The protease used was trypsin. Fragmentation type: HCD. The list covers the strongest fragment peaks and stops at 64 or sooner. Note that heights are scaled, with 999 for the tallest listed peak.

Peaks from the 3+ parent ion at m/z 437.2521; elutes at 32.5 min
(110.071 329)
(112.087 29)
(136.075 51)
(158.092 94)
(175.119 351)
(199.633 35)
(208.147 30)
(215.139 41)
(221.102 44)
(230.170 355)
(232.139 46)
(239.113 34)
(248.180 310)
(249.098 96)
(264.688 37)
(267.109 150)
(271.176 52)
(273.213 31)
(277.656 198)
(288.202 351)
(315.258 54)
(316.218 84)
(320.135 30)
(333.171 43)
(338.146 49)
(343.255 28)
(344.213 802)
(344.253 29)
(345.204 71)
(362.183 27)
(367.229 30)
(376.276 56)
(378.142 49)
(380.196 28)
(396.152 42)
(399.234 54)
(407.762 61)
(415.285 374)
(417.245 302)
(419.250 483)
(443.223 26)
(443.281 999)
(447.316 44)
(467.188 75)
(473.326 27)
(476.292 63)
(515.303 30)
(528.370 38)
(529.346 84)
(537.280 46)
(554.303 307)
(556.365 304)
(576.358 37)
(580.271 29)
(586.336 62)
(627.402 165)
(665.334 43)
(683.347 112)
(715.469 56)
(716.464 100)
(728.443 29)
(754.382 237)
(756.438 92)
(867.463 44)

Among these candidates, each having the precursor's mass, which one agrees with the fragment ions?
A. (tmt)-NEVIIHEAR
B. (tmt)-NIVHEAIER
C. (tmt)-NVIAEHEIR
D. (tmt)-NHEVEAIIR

C, that is, (tmt)-NVIAEHEIR. Looking at matched b and y ions, we get 3 for A, 5 for B, 13 for C and 3 for D.

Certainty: very high
Peak annotations: 110.071 (Imm-H), 112.087 (Imm-R-NH3), 158.092 (y1-NH3), 175.119 (y1), 230.170 (cleaved tag), 239.113 (int. EH-CO), 249.098 (int. EH-H2O), 267.109 (int. EH), 271.176 (y2-NH3), 277.656 (y4²⁺), 288.202 (y2), 316.218 (a1), 320.135 (int. AEH-H2O), 333.171 (y5-H2O²⁺), 338.146 (int. AEH), 344.213 (b1), 378.142 (int. EHE-H2O), 396.152 (int. EHE), 399.234 (y3-H2O), 415.285 (a2), 417.245 (y3), 443.281 (b2), 467.188 (int. AEHE), 528.370 (a3), 537.280 (y4-NH3), 554.303 (y4), 556.365 (b3), 627.402 (b4), 665.334 (y5-H2O), 683.347 (y5), 754.382 (y6), 756.438 (b5), 867.463 (y7)